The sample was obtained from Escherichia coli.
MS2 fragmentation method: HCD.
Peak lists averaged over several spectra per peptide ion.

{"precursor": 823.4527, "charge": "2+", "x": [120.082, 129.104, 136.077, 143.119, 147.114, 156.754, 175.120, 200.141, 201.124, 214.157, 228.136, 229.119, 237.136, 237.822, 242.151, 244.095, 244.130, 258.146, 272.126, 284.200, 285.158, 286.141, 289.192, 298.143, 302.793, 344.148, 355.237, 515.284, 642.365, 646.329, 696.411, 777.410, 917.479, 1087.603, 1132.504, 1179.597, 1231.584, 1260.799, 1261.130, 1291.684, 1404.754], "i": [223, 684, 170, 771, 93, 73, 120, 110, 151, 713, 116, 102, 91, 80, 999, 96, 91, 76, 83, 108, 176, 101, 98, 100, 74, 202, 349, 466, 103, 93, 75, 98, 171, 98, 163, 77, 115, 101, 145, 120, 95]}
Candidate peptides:
1. (cam)-LAILNFGTLMPEAAK (firm)
PTMs: carbamidomethylation on the N-terminus
Formula: C75H124N18O21S
Bond coverage: 7 of 14
Protein's organism: Escherichia coli
Residues the ladder does not order: L1-A2, L4-F6, G7-L9, P11-E12
Fragment annotation: 120.082 F immonium, 129.104 y1-H2O+, 143.119 a1+, 147.114 y1+, 200.141 y2-H2O+, 201.124 y2-NH3+, 214.157 a2+, 228.136 LN internal, 242.151 b2+, 272.126 EAA internal, 289.192 y3+, 298.143 PEA internal, 355.237 b3+, 515.284 y5+, 646.329 y6+, 917.479 y9+, 1291.684 y12+, 1404.754 y13+